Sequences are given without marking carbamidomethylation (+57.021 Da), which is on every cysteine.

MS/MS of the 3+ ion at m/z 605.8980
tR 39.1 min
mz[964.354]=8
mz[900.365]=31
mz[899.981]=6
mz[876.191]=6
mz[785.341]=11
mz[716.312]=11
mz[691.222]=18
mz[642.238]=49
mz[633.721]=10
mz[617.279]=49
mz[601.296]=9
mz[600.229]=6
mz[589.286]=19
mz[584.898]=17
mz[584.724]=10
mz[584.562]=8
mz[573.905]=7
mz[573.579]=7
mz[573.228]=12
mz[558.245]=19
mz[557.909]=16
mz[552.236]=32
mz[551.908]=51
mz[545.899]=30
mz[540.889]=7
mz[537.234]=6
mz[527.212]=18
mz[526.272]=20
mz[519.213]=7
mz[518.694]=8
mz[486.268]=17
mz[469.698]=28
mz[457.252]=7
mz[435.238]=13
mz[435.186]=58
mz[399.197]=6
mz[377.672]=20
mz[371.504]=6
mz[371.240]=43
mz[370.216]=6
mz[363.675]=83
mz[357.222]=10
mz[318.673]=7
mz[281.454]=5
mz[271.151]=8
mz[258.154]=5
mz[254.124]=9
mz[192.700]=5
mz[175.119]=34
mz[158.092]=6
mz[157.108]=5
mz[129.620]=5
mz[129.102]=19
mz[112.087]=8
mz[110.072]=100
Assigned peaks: 175.119 y1 +R | 435.238 y3 +IM(+15.99) | 271.151 b2 +NR | 370.216 b3 +V | 457.252 b4 +S | 617.279 b5 +C | 377.672 b6++ +H | 435.186 b7++ +D | 518.694 b8++ +S(+79.97) | 633.721 b10++ +DD | 691.222 b11++ +D | 157.108 y1-H2O | 158.092 y1-NH3 | 258.154 y2-CH4SO | 371.240 y3-CH4SO | 486.268 y4-CH4SO | 601.296 y5-CH4SO | 964.354 y8-H3PO4 | 254.124 b2-NH3 | 469.698 b8-H3PO4++ | 527.212 b9-H3PO4++ | 584.724 b10-H3PO4++ | 642.238 b11-H3PO4++ | 589.286 a5 | 573.228 parent-H3PO4+++ | 584.562 parent-CH4SO+++ | 600.229 parent-NH3+++ | 110.072 immonium H | 112.087 immonium R-NH3
Assignment: NRVSCHDS(+79.97)DDDIM(+15.99)R
Estimated confidence: almost certain, 99%
Runners-up: none
PTMs: phosphorylation on S8 and oxidation on M13; Elemental formula: C65H107N24O31PS2; Calculated monoisotopic mass: 1814.6713 Da; Precursor mass error: +0.5 ppm; Share of listed intensity explained: 58%; Backbone bonds with an ion: 10 of 13; Species: Homo sapiens

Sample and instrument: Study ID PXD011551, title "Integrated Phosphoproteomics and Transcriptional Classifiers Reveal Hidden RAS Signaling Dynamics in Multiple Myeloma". Species sampled: Homo sapiens. Proteolytic enzyme: trypsin. Fragment spectra were generated by HCD and measured on Q Exactive Plus.